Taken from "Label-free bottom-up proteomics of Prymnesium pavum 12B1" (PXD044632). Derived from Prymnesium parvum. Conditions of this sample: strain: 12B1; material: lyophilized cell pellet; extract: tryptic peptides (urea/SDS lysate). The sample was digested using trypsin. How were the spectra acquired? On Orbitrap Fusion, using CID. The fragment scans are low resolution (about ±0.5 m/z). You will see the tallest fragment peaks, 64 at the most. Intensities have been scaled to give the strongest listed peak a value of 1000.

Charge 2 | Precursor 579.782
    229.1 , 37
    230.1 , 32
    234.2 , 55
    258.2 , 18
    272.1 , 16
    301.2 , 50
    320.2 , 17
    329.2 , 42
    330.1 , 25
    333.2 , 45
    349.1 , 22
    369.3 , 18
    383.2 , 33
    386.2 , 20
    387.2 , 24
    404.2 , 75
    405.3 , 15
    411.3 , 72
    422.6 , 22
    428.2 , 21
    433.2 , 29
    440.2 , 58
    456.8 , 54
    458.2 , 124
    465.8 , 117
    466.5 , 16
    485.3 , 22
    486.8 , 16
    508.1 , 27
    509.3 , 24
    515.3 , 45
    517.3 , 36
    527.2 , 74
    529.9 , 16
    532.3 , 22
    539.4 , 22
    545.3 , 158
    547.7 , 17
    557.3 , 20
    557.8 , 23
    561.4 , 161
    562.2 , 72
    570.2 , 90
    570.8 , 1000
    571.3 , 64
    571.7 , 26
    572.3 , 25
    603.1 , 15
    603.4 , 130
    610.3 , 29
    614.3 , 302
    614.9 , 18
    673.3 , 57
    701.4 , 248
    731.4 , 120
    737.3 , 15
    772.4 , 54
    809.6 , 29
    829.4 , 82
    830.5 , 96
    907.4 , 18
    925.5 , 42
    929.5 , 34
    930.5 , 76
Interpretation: LDTGASPPADSK
Reliability: very high, 99%
Alternative assignments: none found
PTMs: none; Elemental formula: C48H79N13O20; Backbone bonds with an ion: 8 of 11; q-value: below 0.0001; Source protein: Band 7 domain-containing protein (AB1Y20_005314, A0AB34J5H4); Species: Prymnesium parvum; Neutral mass: 1157.549 Da; Stretches of unproven order: L1-D2, P8-A9, S11-K12
Labelled peaks:
m/z 229.1: b2
m/z 234.2: y2
m/z 330.1: b3
m/z 349.1: y3
m/z 387.2: b4
m/z 440.2: b5-H2O
m/z 458.2: b5
m/z 465.8: y10²⁺
m/z 517.3: y5
m/z 527.2: b6-H2O
m/z 545.3: b6
m/z 570.8: precursor-H2O²⁺
m/z 614.3: y6
m/z 701.4: y7
m/z 772.4: y8
m/z 829.4: y9
m/z 925.5: b10
m/z 930.5: y10